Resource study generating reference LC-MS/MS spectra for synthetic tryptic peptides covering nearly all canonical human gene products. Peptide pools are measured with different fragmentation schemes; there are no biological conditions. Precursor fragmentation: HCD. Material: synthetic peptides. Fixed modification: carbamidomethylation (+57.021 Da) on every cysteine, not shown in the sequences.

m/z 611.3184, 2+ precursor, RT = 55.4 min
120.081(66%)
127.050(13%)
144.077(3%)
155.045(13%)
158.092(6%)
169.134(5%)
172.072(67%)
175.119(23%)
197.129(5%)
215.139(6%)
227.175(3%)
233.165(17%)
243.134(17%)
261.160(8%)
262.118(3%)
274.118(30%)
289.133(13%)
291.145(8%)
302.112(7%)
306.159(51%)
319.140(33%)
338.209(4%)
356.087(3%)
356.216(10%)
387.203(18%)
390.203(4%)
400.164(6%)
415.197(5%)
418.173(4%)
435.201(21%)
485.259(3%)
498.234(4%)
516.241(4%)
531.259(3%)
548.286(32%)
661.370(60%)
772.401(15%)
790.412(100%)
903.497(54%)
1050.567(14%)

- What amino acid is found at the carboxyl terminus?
  R, arginine.

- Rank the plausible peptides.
  GNFLELLEMR (0.99)

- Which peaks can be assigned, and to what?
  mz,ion
790.41,y6
172.07,b2
120.08,immonium F
661.37,y5
903.50,y7
306.16,y2
319.14,b3
548.29,y4
175.12,y1
435.20,y3
233.17,internal FL-CO
243.13,internal LE
772.40,y6-H2O
1050.57,y8
155.05,b2-NH3
289.13,y2-NH3
356.22,internal LEL
261.16,internal FL
291.15,a3
302.11,b3-NH3
158.09,y1-NH3
215.14,internal LE-CO
415.20,b4-NH3
418.17,y3-NH3
390.20,internal FLE
338.21,internal LEL-H2O
227.18,internal LL
531.26,y4-NH3
144.08,a2
485.26,internal ELLE
262.12,internal NF

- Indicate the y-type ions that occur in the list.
  y1, y2, y3, y4, y5, y6, y7 and y8.

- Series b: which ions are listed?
  b2 and b3.

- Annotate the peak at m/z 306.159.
  The peak at m/z 306.159 belongs to y2, i.e. the last 2 residues (MR), charge 1+.

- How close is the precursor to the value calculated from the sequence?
  With a calculated m/z of 611.3184, the error comes to -0.1 ppm.